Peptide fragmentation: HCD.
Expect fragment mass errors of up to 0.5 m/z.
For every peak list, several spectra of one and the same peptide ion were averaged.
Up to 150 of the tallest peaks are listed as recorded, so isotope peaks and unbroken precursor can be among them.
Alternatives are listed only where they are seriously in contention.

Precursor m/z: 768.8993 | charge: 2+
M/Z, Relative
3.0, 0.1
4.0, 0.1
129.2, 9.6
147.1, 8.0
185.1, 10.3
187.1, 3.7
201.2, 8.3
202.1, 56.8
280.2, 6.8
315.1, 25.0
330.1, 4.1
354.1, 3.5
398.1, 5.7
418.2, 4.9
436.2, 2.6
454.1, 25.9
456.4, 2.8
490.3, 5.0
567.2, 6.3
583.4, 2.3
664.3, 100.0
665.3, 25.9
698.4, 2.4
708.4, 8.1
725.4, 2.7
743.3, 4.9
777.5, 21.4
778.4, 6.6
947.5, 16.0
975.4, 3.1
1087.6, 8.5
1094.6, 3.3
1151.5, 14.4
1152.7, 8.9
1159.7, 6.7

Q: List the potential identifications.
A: SNLAGM(+15.99)GIIPLC(+57.02)FK
Confidence: 0.99

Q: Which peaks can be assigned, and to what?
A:
- y1-H2O, 129.2
- y1, 147.1
- b2-NH3, 185.1
- b2, 202.1
- b3, 315.1
- y3-H2O, 436.2
- y3, 454.1
- y4, 567.2
- y5, 664.3
- y5 isotope, 665.3
- y13++, 725.4
- b8-NH3, 743.3
- y6, 777.5
- y6 isotope, 778.4
- y8, 947.5
- y9, 1094.6
- y10, 1151.5
- y10 isotope, 1152.7